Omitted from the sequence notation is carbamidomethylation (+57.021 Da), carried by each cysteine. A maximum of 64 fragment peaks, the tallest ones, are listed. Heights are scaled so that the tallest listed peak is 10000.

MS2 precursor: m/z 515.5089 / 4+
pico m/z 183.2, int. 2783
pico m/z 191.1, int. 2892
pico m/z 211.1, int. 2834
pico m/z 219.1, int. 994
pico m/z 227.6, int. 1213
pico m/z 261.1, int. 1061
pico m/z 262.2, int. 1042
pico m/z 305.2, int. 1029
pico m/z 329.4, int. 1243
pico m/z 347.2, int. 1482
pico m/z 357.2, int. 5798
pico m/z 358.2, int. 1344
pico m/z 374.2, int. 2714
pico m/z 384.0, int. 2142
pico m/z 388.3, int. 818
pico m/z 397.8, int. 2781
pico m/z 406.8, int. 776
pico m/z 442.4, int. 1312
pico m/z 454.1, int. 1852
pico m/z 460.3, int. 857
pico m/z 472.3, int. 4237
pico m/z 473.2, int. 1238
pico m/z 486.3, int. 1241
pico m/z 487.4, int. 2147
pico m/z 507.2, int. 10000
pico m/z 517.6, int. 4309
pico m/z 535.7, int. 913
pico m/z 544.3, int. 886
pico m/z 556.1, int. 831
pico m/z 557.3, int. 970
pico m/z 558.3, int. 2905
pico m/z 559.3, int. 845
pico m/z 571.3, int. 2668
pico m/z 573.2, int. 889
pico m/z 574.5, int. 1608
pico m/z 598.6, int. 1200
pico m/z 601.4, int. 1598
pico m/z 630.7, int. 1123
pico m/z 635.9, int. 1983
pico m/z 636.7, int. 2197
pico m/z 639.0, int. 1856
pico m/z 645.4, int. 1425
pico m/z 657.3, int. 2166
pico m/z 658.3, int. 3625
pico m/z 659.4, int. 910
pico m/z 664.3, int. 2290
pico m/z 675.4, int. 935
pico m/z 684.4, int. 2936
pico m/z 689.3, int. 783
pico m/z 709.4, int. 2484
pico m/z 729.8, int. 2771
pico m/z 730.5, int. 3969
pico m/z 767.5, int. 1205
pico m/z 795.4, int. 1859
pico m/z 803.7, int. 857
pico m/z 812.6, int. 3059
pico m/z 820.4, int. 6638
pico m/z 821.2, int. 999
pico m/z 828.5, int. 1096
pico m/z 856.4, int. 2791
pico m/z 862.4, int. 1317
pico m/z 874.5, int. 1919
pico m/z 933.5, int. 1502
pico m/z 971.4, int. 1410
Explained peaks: 388.3 y3+, 803.7 y13++, 357.2 b3+, 454.1 b4+, 227.6 b4++, 601.4 b5+, 658.3 b6+, 507.2 b9++, 358.2 b3+ isotope, 659.4 b6+ isotope
Interpretation: REAPFGLQNDHCVFLQK - 75%
Precursor neutral mass: 2058.006 Da

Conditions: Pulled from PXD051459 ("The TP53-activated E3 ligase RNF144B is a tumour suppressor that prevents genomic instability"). The sample material stems from Mus musculus. Recorded for this sample: material: oncogene-expressing (E1A, HRas G12V) mouse embryonic fibroblasts; genotype: Rnf144b knockdown (shRNA); medium: DMEM with 10% FBS. Digestion: trypsin. Spectra were acquired by HCD fragmentation; the instrument was Orbitrap Eclipse. MS2 resolution: low (0.5 m/z tolerance).